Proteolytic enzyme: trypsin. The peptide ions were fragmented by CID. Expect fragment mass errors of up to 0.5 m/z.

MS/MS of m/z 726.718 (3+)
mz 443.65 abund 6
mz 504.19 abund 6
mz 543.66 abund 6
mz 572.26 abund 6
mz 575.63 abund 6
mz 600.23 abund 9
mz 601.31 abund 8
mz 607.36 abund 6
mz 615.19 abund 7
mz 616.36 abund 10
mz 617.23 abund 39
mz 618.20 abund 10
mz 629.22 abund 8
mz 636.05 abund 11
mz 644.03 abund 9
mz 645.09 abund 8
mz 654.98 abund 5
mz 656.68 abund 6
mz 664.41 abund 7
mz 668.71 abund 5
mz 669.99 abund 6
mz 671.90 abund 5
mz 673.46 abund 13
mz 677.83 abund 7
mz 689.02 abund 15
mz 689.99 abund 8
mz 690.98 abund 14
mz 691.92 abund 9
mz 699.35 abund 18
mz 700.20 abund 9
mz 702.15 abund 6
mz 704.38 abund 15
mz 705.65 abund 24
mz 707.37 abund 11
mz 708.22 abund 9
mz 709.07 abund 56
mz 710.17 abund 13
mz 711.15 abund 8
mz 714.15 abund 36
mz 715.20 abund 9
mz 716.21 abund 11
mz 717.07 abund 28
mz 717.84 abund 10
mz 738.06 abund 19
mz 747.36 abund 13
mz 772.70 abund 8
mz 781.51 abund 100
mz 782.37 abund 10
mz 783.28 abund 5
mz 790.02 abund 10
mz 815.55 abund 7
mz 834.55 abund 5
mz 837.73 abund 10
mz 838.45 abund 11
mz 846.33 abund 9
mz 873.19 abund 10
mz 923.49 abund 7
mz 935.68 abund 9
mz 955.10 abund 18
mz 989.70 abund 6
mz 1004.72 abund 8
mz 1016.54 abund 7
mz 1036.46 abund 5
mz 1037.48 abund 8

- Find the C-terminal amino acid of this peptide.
  Lysine, K.

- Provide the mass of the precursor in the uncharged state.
  Subtract 1.00728 from the m/z and multiply the result by 3: 2177.132 Da.

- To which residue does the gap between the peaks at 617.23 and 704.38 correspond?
  The gap equals 87.15 and corresponds to serine (S), which has a residue mass of 87.03.

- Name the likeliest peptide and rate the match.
  AVVYALSPFQQQVM[+15.9949]PGLWK (almost certain, 98%)

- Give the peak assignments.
  781.51 is y13 2+, 617.23 is b6, 738.06 is y12 2+, 955.10 is y16 2+, 704.38 is b7, 747.36 is y6, 790.02 is b14 2+, 618.20 is b6 isotope, 846.33 is y7, 600.23 is y5, 1004.72 is y17 2+, 923.49 is b17 2+, 1016.54 is b18 2+, 504.19 is b5

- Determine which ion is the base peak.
  m/z 781.51: y13 2+, the last 13 residues (SPFQQQVMPGLWK), charge 2+.

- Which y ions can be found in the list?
  y5, y6, y7, y12, y13, y16 and y17.

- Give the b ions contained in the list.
  b5, b6, b7, b14, b17 and b18.

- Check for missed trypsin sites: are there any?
  None.